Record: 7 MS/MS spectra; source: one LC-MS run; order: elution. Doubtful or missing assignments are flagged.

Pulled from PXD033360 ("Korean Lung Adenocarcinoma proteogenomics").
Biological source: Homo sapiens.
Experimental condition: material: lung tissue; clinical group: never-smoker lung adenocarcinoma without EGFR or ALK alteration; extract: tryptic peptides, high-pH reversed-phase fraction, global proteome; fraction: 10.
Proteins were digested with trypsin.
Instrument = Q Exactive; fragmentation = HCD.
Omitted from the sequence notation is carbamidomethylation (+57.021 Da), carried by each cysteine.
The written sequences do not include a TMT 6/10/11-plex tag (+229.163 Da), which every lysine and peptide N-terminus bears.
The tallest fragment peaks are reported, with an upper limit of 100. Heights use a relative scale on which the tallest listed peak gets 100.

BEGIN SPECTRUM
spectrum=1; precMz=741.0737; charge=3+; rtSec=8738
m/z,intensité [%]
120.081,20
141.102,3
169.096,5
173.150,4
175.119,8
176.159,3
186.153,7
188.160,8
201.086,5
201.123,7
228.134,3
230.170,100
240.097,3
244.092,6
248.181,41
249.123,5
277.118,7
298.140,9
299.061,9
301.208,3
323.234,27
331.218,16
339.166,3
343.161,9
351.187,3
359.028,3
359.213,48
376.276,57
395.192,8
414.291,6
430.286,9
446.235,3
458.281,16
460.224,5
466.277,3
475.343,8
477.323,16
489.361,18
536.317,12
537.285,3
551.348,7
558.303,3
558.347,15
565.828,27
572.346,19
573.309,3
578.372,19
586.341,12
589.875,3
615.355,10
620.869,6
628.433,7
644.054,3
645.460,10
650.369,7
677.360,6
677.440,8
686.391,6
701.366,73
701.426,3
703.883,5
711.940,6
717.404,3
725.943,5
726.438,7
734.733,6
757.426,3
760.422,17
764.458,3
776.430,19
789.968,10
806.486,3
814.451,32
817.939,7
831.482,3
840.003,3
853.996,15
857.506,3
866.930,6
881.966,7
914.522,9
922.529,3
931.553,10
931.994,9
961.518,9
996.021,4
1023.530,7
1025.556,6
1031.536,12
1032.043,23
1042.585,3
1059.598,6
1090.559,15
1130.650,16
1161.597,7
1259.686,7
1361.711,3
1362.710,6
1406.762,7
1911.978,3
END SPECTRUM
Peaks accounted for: y(1) at 376.276, y(2) at 489.361, y(3) at 645.460, y(3) 2+ at 323.234, y(6) at 931.553, y(6) 2+ at 466.277, y(8) at 1130.650, y(8) 2+ at 565.828, y(9) at 1259.686, y(10) at 1406.762, y(10) 2+ at 703.883, y(11) 2+ at 760.422, y(12) 2+ at 817.939, y(13) 2+ at 881.966, b(1) at 359.213, b(2) at 458.281, b(3) at 586.341, b(4) at 701.366, b(5) at 814.451, b(6) at 961.518, b(7) at 1090.559, b(8) at 1161.597, y(3)-NH3 at 628.433, y(5)-NH3 at 857.506, y(6)-NH3 at 914.522, y(7)-NH3 at 1042.585, a(1) at 331.218, a(2) at 430.286, a(3) at 558.347, prec-H2O 3+ at 734.733, internal EA at 201.086, internal VQ at 228.134, internal QD at 244.092, internal FE-CO at 249.123, internal FE at 277.118, internal VQD at 343.161, imm F at 120.081, intact tag at 230.170
Putative IDs:
1. EVQDLFEAQGNDRLK at M+1: 99%
Chemical formula: C91[13C]8H160N24[15N]2O31 | Monoisotopic mass: 2219.1952 Da | Intensity explained: 59% | Source protein: Protein unc-45 homolog A (UNC45A, Q9H3U1) | Organism: Homo sapiens

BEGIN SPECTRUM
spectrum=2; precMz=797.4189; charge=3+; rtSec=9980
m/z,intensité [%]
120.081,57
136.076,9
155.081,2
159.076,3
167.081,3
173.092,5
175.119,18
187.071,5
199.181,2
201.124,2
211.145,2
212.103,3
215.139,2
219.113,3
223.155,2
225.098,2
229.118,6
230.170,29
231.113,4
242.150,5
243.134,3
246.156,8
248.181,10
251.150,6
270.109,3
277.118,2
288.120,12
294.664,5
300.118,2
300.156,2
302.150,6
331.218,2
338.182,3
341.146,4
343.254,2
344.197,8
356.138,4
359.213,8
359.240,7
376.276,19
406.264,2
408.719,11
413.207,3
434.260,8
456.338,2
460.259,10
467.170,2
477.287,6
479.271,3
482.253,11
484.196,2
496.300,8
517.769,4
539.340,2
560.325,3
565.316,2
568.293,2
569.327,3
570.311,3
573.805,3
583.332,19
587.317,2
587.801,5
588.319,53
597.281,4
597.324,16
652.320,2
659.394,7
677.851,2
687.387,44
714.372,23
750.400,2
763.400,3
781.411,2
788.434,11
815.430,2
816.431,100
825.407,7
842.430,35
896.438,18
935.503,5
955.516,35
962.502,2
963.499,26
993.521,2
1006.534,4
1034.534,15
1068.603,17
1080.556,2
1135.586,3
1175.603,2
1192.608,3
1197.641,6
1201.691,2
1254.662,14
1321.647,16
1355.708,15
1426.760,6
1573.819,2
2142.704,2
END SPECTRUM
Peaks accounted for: y(1) at 175.119, y(2) at 246.156, y(3) at 359.240, y(4) at 496.300, y(5) at 583.332, y(6) at 714.372, y(7) at 842.430, y(8) at 955.516, y(9) at 1068.603, y(10) at 1197.641, y(11) at 1254.662, y(12) at 1355.708, y(13) at 1426.760, y(14) at 1573.819, b(1) at 359.213, b(2) at 460.259, b(3) at 588.319, b(4) at 687.387, b(5) at 816.431, b(6) at 963.499, b(7) at 1034.534, b(8) at 1135.586, b(9) at 1192.608, b(10) at 1321.647, y(4)-NH3 at 479.271, y(5)-H2O at 565.316, y(7)-NH3 at 825.407, y(7)-NH3 2+ at 413.207, b(3)-H2O at 570.311, a(1) at 331.218, a(3) at 560.325, a(4) at 659.394, a(5) at 788.434, a(6) at 935.503, a(7) at 1006.534, internal AT-H2O at 155.081, internal TG at 159.076, internal AT at 173.092, internal GE at 187.071, internal VE-CO at 201.124, internal EI-CO at 215.139, internal FA at 219.113, internal HI-CO at 223.155, internal SH at 225.098, internal VE at 229.118, internal LQ at 242.150, internal EI at 243.134, internal HI at 251.150, internal TGE-H2O at 270.109, internal EF at 277.118, internal TGE at 288.120, internal GEI at 300.156, internal SHI at 338.182, internal MSH at 356.138, internal QMSH at 484.196, imm F at 120.081, intact tag at 230.170
Putative IDs:
1. ETQVEFATGEILQMSHIAR at M+1: 99%
Chemical formula: C101[13C]4H170N27[15N]O33S | Monoisotopic mass: 2388.2310 Da | Intensity explained: 77% | Source protein: Hemicentin-1 (HMCN1, Q96RW7) | Organism: Homo sapiens

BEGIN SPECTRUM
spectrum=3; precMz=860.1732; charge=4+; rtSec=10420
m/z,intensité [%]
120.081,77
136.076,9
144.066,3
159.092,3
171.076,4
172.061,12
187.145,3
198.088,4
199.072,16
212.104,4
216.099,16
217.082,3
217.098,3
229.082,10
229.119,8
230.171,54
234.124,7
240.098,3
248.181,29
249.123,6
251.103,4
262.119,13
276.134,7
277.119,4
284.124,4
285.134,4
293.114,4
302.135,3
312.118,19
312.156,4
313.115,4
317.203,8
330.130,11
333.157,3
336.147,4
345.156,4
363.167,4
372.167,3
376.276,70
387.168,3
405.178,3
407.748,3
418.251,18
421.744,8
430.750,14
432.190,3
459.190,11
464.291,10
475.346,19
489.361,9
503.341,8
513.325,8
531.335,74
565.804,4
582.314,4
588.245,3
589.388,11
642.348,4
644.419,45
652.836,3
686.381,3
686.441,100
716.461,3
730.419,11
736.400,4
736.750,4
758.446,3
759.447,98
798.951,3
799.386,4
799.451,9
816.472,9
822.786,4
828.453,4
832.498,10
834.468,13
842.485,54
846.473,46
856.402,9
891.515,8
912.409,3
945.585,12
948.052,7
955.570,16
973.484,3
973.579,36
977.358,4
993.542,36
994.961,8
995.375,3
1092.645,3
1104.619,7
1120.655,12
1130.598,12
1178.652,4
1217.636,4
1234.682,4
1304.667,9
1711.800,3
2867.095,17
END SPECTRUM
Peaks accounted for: y(1) at 376.276, y(2) at 475.346, y(3) at 589.388, y(4) at 686.441, y(5) at 846.473, y(6) at 993.542, y(7) at 1130.598, y(7) 2+ at 565.804, y(8) at 1217.636, y(9) at 1304.667, y(9) 2+ at 652.836, y(12) at 1711.800, y(12) 2+ at 856.402, b(1) at 317.203, b(2) at 418.251, b(3) at 531.335, b(4) at 644.419, b(5) at 759.447, b(7) at 973.579, b(8) at 1120.655, b(9) at 1234.682, y(13)-NH3 2+ at 912.409, b(3)-H2O at 513.325, b(6)-H2O at 842.485, b(7)-H2O at 955.570, a(3) at 503.341, a(7) at 945.585, a(8) at 1092.645, internal NT-H2O at 198.088, internal DT-H2O at 199.072, internal PN at 212.104, internal NT at 216.099, internal DT at 217.082, internal ID at 229.119, internal FN-CO at 234.124, internal FE-CO at 249.123, internal FN at 262.119, internal FE at 277.119, internal HF at 285.134, internal YE at 293.114, internal FNT-H2O at 345.156, internal FNT at 363.167, internal SHF at 372.167, imm F at 120.081, imm Y at 136.076, intact tag at 230.171
Putative IDs:
1. STLIDTLFNTNFEDYESSHFCPNVK at M+1: 75%
2. STLIDTLFNTN(+0.98)FEDYESSHFCPNVK: 20%
Either deamidation, or the instrument picked a heavier isotope.
Source protein: Septin-10 (SEPTIN10, Q9P0V9) | Organism: Homo sapiens

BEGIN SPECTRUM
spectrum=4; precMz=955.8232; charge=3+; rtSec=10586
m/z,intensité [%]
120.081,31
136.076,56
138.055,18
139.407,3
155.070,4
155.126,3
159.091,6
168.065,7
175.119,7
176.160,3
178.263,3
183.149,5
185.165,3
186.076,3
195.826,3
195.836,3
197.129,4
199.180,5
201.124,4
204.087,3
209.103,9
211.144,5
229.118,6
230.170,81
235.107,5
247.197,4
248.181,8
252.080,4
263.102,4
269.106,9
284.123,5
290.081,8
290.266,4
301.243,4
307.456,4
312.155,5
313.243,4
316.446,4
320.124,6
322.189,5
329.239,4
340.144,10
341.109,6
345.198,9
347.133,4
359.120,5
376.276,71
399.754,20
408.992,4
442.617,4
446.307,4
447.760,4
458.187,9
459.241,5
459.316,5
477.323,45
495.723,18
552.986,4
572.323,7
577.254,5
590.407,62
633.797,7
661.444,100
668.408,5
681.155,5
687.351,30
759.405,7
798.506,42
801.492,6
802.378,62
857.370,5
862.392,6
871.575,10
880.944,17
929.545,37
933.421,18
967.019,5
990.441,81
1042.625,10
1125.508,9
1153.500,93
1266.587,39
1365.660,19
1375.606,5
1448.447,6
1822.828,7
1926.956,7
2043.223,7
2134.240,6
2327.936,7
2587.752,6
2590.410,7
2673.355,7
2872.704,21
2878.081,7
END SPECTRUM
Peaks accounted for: y(1) at 376.276, y(2) at 477.323, y(3) at 590.407, y(4) at 661.444, y(5) at 798.506, y(5) 2+ at 399.754, y(6) at 929.545, y(7) at 1042.625, b(1) at 345.198, b(2) at 459.241, b(3) at 572.323, b(4) at 687.351, b(5) at 802.378, b(6) at 933.421, b(7) at 990.441, b(8) at 1153.500, b(9) at 1266.587, b(10) at 1365.660, b(14) at 1822.828, y(2)-H2O at 459.316, a(8) at 1125.508, internal LD-CO at 201.124, internal HA at 209.103, internal LD at 229.118, internal MH at 269.106, internal HAL at 322.189, internal MHA at 340.144, internal END-H2O at 341.109, internal END at 359.120, internal NLDD at 458.187, imm Y at 136.076, intact tag at 230.170
Putative IDs:
1. DNLDDMGYIVENDVIMHALTK at M+1: 95%
Chemical formula: C119[13C]8H204N28[15N]2O40S2 | Monoisotopic mass: 2863.4502 Da | Intensity explained: 71% | Source protein: Ubiquinone biosynthesis monooxygenase COQ6, mitochondrial (COQ6, Q9Y2Z9) | Organism: Homo sapiens

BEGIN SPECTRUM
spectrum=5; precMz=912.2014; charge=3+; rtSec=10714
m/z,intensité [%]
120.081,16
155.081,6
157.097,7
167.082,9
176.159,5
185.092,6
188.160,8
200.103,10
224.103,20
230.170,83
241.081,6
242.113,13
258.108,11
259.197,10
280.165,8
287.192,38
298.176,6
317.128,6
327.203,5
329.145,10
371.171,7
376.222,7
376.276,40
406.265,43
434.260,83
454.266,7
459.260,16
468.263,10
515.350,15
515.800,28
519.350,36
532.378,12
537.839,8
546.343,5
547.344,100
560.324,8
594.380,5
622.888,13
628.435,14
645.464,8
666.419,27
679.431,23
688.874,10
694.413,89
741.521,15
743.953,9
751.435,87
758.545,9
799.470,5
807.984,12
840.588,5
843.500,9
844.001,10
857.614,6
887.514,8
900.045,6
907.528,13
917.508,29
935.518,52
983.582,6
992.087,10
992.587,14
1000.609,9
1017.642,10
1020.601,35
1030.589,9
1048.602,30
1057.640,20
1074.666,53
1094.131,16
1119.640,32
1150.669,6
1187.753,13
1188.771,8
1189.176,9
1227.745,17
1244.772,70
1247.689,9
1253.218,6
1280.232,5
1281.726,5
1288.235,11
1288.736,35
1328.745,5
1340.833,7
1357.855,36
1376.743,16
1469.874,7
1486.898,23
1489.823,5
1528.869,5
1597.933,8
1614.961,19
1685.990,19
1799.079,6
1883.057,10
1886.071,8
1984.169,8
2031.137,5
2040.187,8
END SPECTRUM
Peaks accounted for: y(1) at 376.276, y(2) at 532.378, y(3) at 645.464, y(4) at 758.545, y(5) at 857.614, y(6) at 1017.642, y(7) at 1074.666, y(7) 2+ at 537.839, y(8) at 1187.753, y(8) 2+ at 594.380, y(9) at 1244.772, y(9) 2+ at 622.888, y(10) at 1357.855, y(10) 2+ at 679.431, y(11) at 1486.898, y(11) 2+ at 743.953, y(12) at 1614.961, y(12) 2+ at 807.984, y(13) at 1685.990, y(13) 2+ at 843.500, y(14) at 1799.079, y(14) 2+ at 900.045, y(16) 2+ at 992.087, y(17) at 2040.187, y(17) 2+ at 1020.601, y(18) 2+ at 1094.131, y(19) 2+ at 1150.669, b(1) at 287.192, b(2) at 434.260, b(3) at 547.344, b(4) at 694.413, b(5) at 751.435, b(7) at 935.518, b(8) at 1048.602, b(9) at 1119.640, b(10) at 1247.689, b(11) at 1376.743, b(12) at 1489.823, y(2)-NH3 at 515.350, y(3)-NH3 at 628.435, y(4)-NH3 at 741.521, y(5)-NH3 at 840.588, y(6)-NH3 at 1000.609, y(7)-NH3 at 1057.640, y(9)-NH3 at 1227.745, y(10)-NH3 at 1340.833, y(11)-NH3 at 1469.874, y(12)-NH3 at 1597.933, y(12)-NH3 2+ at 799.470, b(7)-H2O at 917.508, b(8)-H2O at 1030.589, a(1) at 259.197, a(2) at 406.265, a(3) at 519.350, a(4) at 666.419, a(7) at 907.528, internal GP at 155.081, internal PS-CO at 157.097, internal PS-H2O at 167.082, internal PS at 185.092, internal AQ at 200.103, internal GPS-H2O at 224.103, internal GPS at 242.113, internal QE at 258.108, internal PSL-H2O at 280.165, internal PSL at 298.176, internal GCV at 317.128, internal AQE at 329.145, imm F at 120.081, intact tag at 230.170, y(13) 2+ isotope at 844.001, y(16) 2+ isotope at 992.587
Putative IDs:
1. GFLFGPSLAQELGLGCVLIRK at M+1: 99%
Chemical formula: C121[13C]8H211N29[15N]2O31S | Monoisotopic mass: 2732.5817 Da | Intensity explained: 86% | Source protein: Adenine phosphoribosyltransferase (APRT, P07741) | Organism: Homo sapiens

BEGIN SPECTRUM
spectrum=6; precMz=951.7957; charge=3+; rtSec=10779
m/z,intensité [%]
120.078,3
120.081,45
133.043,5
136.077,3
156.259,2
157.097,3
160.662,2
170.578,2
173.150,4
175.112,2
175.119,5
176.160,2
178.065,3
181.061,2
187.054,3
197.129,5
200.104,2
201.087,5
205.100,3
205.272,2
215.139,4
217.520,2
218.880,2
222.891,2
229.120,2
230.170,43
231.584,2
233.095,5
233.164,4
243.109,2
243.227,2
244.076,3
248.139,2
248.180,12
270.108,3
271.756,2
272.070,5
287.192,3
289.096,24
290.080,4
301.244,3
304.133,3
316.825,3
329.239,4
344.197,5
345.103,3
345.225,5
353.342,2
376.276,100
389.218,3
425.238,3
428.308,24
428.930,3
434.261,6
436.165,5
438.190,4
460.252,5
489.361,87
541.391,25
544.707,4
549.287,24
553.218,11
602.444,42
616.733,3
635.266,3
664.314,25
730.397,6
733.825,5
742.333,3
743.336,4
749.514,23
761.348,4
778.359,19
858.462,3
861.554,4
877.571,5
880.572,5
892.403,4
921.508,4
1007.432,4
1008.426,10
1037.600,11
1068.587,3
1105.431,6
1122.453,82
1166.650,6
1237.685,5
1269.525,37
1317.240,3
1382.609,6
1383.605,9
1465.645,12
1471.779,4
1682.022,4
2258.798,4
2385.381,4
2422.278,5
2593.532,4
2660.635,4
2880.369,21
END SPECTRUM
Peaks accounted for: y(1) at 376.276, y(2) at 489.361, y(3) at 602.444, y(4) at 749.514, y(5) at 877.571, y(6) at 1037.600, y(7) at 1166.650, y(8) at 1237.685, b(1) at 287.192, b(2) at 434.261, b(3) at 549.287, b(4) at 664.314, b(5) at 778.359, b(6) at 892.403, b(7) at 1007.432, b(8) at 1122.453, b(9) at 1269.525, b(10) at 1382.609, b(8)-NH3 at 1105.431, b(11)-H2O at 1465.645, internal LT-H2O at 197.129, internal AE at 201.087, internal TM-CO at 205.100, internal LT at 215.139, internal TM at 233.095, internal EC-H2O at 272.070, internal CQ at 289.096, internal EC at 290.080, internal TMA at 304.133, internal DDN at 345.103, internal QFI at 389.218, internal CQF at 436.165, imm F at 120.081, imm C(cam) at 133.043, intact tag at 230.170, b(10) isotope at 1383.605
Putative IDs:
1. GFDDNNDDFLTMAECQFIIK at M+2: 99%
Chemical formula: C120[13C]8H193N27[15N]2O40S2 | Monoisotopic mass: 2850.3610 Da | Intensity explained: 70% | Source protein: Anoctamin-10 (ANO10, Q9NW15) | Organism: Homo sapiens

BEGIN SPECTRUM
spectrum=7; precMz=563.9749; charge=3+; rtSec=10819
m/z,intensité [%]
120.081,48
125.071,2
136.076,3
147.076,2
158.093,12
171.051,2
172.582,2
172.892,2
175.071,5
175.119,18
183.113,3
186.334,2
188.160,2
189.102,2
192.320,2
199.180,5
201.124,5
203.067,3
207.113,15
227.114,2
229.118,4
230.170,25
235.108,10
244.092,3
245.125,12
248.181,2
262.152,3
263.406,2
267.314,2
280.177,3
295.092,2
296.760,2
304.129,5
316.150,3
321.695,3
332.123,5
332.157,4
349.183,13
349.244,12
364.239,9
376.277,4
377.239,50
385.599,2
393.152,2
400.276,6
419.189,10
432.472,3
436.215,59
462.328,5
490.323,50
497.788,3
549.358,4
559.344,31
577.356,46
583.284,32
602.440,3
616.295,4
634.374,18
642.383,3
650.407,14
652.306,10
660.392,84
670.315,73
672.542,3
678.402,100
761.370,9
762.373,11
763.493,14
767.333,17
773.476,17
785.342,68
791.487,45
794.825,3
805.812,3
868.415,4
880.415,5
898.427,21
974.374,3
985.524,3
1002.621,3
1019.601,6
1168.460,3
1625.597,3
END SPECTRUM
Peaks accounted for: y(1) at 175.119, y(2) at 262.152, y(3) at 349.183, y(4) at 436.215, y(5) at 583.284, y(6) at 670.315, y(7) at 785.342, y(8) at 898.427, b(1) at 377.239, b(2) at 490.323, b(3) at 577.356, b(4) at 678.402, b(5) at 791.487, b(7) at 1019.601, y(1)-NH3 at 158.093, y(2)-NH3 at 245.125, y(3)-NH3 at 332.157, y(4)-NH3 at 419.189, y(6)-H2O at 652.306, y(7)-H2O at 767.333, y(8)-H2O at 880.415, b(3)-H2O at 559.344, b(4)-H2O at 660.392, b(5)-H2O at 773.476, a(1) at 349.244, a(2) at 462.328, a(3) at 549.358, a(4) at 650.407, a(5) at 763.493, internal SS-CO at 147.076, internal SS at 175.071, internal LS-H2O at 183.113, internal LS at 201.124, internal DS at 203.067, internal SF-CO at 207.113, internal LD at 229.118, internal SF at 235.108, internal LDS at 316.150, imm F at 120.081, intact tag at 230.170
Putative IDs:
1. FLSTLLDSFSSSR at M+1: 99%
Chemical formula: C73[13C]4H122N17[15N]O24 | Monoisotopic mass: 1687.8984 Da | Intensity explained: 86% | Source protein: E3 ubiquitin-protein ligase listerin (LTN1, O94822) | Organism: Homo sapiens